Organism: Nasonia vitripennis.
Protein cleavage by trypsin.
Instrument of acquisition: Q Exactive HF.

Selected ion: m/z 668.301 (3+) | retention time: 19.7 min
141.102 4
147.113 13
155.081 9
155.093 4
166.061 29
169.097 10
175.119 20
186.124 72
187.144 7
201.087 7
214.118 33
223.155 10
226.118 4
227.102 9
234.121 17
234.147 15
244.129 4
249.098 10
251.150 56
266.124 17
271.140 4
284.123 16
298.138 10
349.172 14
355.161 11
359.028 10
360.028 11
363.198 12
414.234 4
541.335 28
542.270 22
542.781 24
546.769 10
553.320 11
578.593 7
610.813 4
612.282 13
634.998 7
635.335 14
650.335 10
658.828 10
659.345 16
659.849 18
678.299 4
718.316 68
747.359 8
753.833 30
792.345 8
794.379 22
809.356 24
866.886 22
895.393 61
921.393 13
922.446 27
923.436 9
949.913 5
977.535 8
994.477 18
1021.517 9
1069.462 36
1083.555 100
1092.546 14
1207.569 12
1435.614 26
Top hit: NVGPEAPDSSKENAEDSTR
Estimated confidence: confident
PTMs: none
Molecular formula: C79H127N25O36
Matched intensity: 39%
Bond coverage: 10 of 18
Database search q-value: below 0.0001
Neutral mass: 2001.881 Da
Marked peaks: y_1 at 175.119, a_2 at 186.124, b_2 at 214.118, b_3 at 271.140, int. GPE at 284.123, int. PEA at 298.138, int. GPEA at 355.161, y_3 at 363.198, y_11 2+ at 612.282, y_6 at 678.299, y_13 2+ at 718.316, y_14 2+ at 753.833, y_7 at 792.345, y_15-H2O 2+ at 809.356, y_16 2+ at 866.886, y_17 2+ at 895.393, y_8 at 921.393, y_13 at 1435.614